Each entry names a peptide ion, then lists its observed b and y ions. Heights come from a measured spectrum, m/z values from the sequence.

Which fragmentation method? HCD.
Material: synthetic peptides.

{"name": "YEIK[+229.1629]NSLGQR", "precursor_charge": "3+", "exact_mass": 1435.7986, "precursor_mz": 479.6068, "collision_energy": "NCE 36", "mz_values": [175.119, 516.312, 572.854, 293.113, 674.358, 473.283, 360.199, 560.315, 637.375, 567.821, 382.231], "intensity_values": [100, 55, 51, 42, 36, 35, 30, 26, 24, 5, 3], "assignment": ["y1", "y7 2+", "y8 2+", "b2", "y6", "y4", "y3", "y5", "y9 2+", "b8 2+", "b4 2+"]}

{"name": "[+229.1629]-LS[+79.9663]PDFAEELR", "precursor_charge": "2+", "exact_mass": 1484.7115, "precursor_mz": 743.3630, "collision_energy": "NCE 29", "mz_values": [976.473, 288.203, 764.394, 510.253, 722.332, 175.119, 343.254, 417.246, 1198.523, 869.401, 1069.480, 617.325, 940.438, 546.288], "intensity_values": [100, 76, 70, 56, 37, 33, 31, 19, 12, 10, 10, 8, 5, 4], "assignment": ["y8", "y2", "y6", "b2", "b4", "y1", "b1", "y3", "b8", "b5", "b7", "y5", "b6", "y4"]}

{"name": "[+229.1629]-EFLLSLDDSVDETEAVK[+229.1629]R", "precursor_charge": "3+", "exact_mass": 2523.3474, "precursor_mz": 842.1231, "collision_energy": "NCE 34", "mz_values": [531.311, 681.875, 739.388, 619.365, 732.449, 1083.578, 359.213, 506.281, 1047.592, 1162.619, 819.481, 932.573, 953.502, 896.960, 1176.642, 175.119, 351.745, 1010.044, 1175.625, 1061.615, 1463.747, 588.825, 1249.651, 702.482], "intensity_values": [100, 90, 74, 61, 58, 45, 38, 36, 36, 36, 32, 32, 32, 29, 29, 28, 25, 13, 12, 11, 11, 10, 9, 7], "assignment": ["y7 2+", "y10 2+", "y11 2+", "b3", "b4", "y17 2+", "b1", "b2", "b7", "b8", "b5", "y6", "y15 2+", "y14 2+", "y8", "y1", "y4 2+", "y16 2+", "b17 2+", "y7", "b11", "y8 2+", "b9", "y4"]}

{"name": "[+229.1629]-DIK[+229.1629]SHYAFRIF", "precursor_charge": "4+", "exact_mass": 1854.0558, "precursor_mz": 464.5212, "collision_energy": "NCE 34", "mz_values": [451.789, 520.319, 653.377, 408.273, 582.340, 816.440, 345.197, 347.215, 401.569, 435.271, 425.248, 166.086, 458.281, 526.305, 477.253, 504.296, 601.850, 279.170, 408.724, 637.369, 953.499], "intensity_values": [100, 77, 53, 33, 26, 23, 12, 11, 6, 6, 5, 4, 3, 3, 2, 2, 2, 1, 1, 1, 1], "assignment": ["b4 2+", "b5 2+", "y5", "b3 2+", "y4", "y6", "b1", "b5 3+", "b6 3+", "y3", "b7 3+", "y1", "b2", "b9 3+", "y7 2+", "y10 3+", "b6 2+", "y2", "y6 2+", "b7 2+", "y7"]}

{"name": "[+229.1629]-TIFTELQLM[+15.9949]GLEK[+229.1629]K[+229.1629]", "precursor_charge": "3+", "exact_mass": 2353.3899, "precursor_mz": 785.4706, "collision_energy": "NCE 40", "mz_values": [821.461, 331.218, 444.302, 1062.603, 934.545, 591.370, 1032.682, 376.276, 692.418, 516.845, 733.534, 862.576, 367.270, 1175.687, 431.792, 975.660, 488.334, 1292.801, 590.362, 646.904, 710.934], "intensity_values": [100, 56, 46, 45, 44, 41, 34, 31, 29, 19, 19, 17, 14, 11, 7, 6, 5, 3, 2, 2, 2], "assignment": ["b5", "b1", "b2", "b7", "b6", "b3", "y5", "y1", "b4", "y5 2+", "y2", "y3", "y2 2+", "b8", "y3 2+", "y4", "y4 2+", "y7", "y6 2+", "y7 2+", "y8 2+"]}

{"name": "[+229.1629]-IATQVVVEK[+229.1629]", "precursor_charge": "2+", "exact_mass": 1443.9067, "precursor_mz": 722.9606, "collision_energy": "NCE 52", "mz_values": [343.254, 414.291, 515.339, 643.398, 376.276, 505.318, 742.466, 604.387, 703.455, 841.534], "intensity_values": [100, 68, 42, 38, 27, 13, 9, 7, 4, 1], "assignment": ["b1", "b2", "b3", "b4", "y1", "y2", "b5", "y3", "y4", "b6"]}

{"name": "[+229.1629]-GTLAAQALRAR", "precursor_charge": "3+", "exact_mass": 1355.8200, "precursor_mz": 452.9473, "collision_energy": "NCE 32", "mz_values": [572.361, 501.323, 643.398, 175.119, 388.239, 556.343, 591.861, 586.378, 771.456, 246.156, 485.301, 785.474, 293.693, 535.825, 714.437, 393.241, 856.511, 357.722, 428.759, 515.341, 842.493, 258.174, 287.192, 402.257, 955.577], "intensity_values": [100, 66, 47, 26, 25, 25, 17, 12, 11, 9, 8, 8, 7, 7, 7, 6, 6, 5, 5, 5, 5, 3, 3, 3, 2], "assignment": ["b4", "b3", "b5", "y1", "b2", "b9 2+", "b10 2+", "y5", "b6", "y2", "y9 2+", "y7", "y5 2+", "y10 2+", "y6", "y7 2+", "y8", "y6 2+", "y8 2+", "y4", "b7", "y4 2+", "b1", "y3", "b8"]}

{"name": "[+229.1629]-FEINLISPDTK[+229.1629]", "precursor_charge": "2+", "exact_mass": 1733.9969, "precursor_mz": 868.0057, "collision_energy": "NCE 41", "mz_values": [506.281, 733.408, 477.323, 689.403, 846.492, 377.239, 619.365, 776.435, 376.276, 959.576, 592.350, 889.519, 1046.608, 1002.603, 1116.646, 1258.688], "intensity_values": [100, 88, 72, 45, 40, 37, 32, 28, 27, 12, 8, 8, 5, 4, 3, 2], "assignment": ["b2", "b4", "y2", "y4", "b5", "b1", "b3", "y5", "y1", "b6", "y3", "y6", "b7", "y7", "y8", "b9"]}

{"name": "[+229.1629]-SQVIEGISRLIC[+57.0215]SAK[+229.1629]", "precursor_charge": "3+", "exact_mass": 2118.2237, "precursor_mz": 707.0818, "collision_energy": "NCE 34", "mz_values": [667.395, 694.376, 376.276, 843.477, 544.329, 657.413, 786.456, 788.458, 445.261, 534.345, 600.351, 807.460, 837.992, 920.544, 902.022, 317.202, 731.916, 956.561, 447.313, 656.893, 872.485, 713.435, 582.342, 793.450, 1043.593, 347.691, 836.966, 1333.782, 538.826, 1462.825, 1575.909, 404.233, 638.884], "intensity_values": [100, 92, 86, 66, 63, 58, 54, 51, 49, 47, 44, 44, 41, 37, 36, 34, 34, 27, 24, 15, 15, 10, 8, 8, 8, 7, 7, 7, 5, 5, 5, 3, 3], "assignment": ["y10 2+", "y4", "y1", "b6", "b3", "b4", "b5", "y12 2+", "b2", "y3", "b9 2+", "y5", "y13 2+", "y6", "y14 2+", "b1", "y11 2+", "b7", "y2", "b10 2+", "b14 2+", "b11 2+", "y8 2+", "b12 2+", "b8", "y4 2+", "b13 2+", "y10", "y7 2+", "y11", "y12", "y5 2+", "y9 2+"]}

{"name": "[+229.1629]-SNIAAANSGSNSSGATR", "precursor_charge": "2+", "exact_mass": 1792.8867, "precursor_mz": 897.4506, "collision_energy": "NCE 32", "mz_values": [1250.572, 615.366, 1179.535, 544.329, 431.245, 686.403, 1108.498, 757.441, 1037.461, 175.119, 317.202, 1477.699, 923.418, 871.484, 1363.656, 1619.782, 836.386, 958.516, 1216.612, 1303.644, 578.289, 1102.569, 404.225, 1518.735, 1015.537, 491.257, 692.332, 1447.698, 1390.676], "intensity_values": [100, 82, 82, 76, 57, 57, 57, 50, 44, 36, 36, 32, 28, 26, 26, 20, 17, 16, 12, 11, 10, 10, 9, 9, 8, 7, 5, 5, 4], "assignment": ["y14", "b4", "y13", "b3", "b2", "b5", "y12", "b6", "y11", "y1", "b1", "y16", "y10", "b7", "y15", "b16", "y9", "b8", "b11", "b12", "y6", "b10", "y4", "b15", "b9", "y5", "y7", "b14", "b13"]}

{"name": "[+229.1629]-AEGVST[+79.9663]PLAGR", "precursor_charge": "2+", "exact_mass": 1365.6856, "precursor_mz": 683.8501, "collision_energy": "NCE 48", "mz_values": [487.271, 513.314, 175.119, 586.340, 430.250, 301.207, 232.140, 303.178, 673.372, 416.262], "intensity_values": [100, 79, 74, 56, 54, 47, 25, 24, 15, 8], "assignment": ["b3", "y5", "y1", "b4", "b2", "b1", "y2", "y3", "b5", "y4"]}

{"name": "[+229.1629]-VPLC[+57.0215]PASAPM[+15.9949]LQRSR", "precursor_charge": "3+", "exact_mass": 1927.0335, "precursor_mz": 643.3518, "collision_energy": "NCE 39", "mz_values": [329.239, 539.375, 699.406, 175.119, 800.408, 262.151, 426.291, 954.528, 330.201, 452.245, 615.325, 546.311, 659.395, 867.496, 1025.565, 418.252, 487.764, 695.340, 903.483, 273.659, 751.882, 1229.642], "intensity_values": [100, 53, 50, 19, 9, 8, 7, 5, 4, 4, 4, 3, 3, 3, 3, 2, 2, 2, 2, 1, 1, 1], "assignment": ["b1", "b3", "b4", "y1", "y14 2+", "y2", "b2", "b7", "y5 2+", "y7 2+", "y11 2+", "y4", "y5", "b6", "b8", "y3", "y8 2+", "y12 2+", "y7", "y4 2+", "y13 2+", "y11"]}

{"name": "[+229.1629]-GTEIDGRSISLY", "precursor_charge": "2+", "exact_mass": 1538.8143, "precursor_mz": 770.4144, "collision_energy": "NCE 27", "mz_values": [795.436, 745.393, 679.878, 623.335, 479.761, 517.282, 1023.547, 630.366, 579.819, 910.463, 523.277, 287.192, 1152.589, 1253.637, 182.081, 295.165, 388.239, 738.414, 802.414, 382.197, 1245.664], "intensity_values": [100, 95, 41, 15, 12, 12, 9, 8, 7, 6, 5, 4, 4, 4, 3, 3, 2, 2, 2, 1, 1], "assignment": ["y7", "b5", "b11 2+", "b10 2+", "b7 2+", "b3", "y9", "b4", "b9 2+", "y8", "b8 2+", "b1", "y10", "y11", "y1", "y2", "b2", "y6", "b6", "y3", "b10"]}